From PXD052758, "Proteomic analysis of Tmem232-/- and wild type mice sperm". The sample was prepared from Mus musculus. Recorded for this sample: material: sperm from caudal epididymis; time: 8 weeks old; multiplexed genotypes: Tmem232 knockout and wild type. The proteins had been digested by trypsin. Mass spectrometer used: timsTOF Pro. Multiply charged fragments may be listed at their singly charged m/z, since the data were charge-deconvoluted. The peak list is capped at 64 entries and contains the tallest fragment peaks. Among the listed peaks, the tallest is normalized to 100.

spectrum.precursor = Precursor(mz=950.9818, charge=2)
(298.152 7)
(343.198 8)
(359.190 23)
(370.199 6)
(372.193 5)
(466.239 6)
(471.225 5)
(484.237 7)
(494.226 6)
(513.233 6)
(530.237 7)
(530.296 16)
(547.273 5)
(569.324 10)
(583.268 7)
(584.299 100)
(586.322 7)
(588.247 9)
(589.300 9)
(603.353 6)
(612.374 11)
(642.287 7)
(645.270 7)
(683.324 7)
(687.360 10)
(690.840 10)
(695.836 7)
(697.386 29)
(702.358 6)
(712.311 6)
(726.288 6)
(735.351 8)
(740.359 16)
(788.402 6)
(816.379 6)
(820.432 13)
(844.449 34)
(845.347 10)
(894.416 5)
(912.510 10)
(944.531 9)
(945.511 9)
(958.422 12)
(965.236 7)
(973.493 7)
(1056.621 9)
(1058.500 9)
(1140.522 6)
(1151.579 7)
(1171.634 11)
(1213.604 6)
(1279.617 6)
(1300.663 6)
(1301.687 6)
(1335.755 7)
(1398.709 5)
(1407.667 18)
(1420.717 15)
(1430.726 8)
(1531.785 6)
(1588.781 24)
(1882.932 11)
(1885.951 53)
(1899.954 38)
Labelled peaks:
359.190: y3 +PDK
584.299: y5 +PQ
697.386: y6 +L
844.449: y7 +F
1056.621: y9 +IV
1171.634: y10 +D
586.322: y10 2+
1300.663: y11 +E
845.347: b8
958.422: b9 +I
583.268: b6-H2O
712.311: b7-H2O
Likeliest peptide: AQ[Deamidated]GLTEEDIVFLPQPDK - 0.90
Molecular formula: C85H133N19O30; Error: +1.3 ppm; Cleavages seen: 8 of 16; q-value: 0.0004; Species: Mus musculus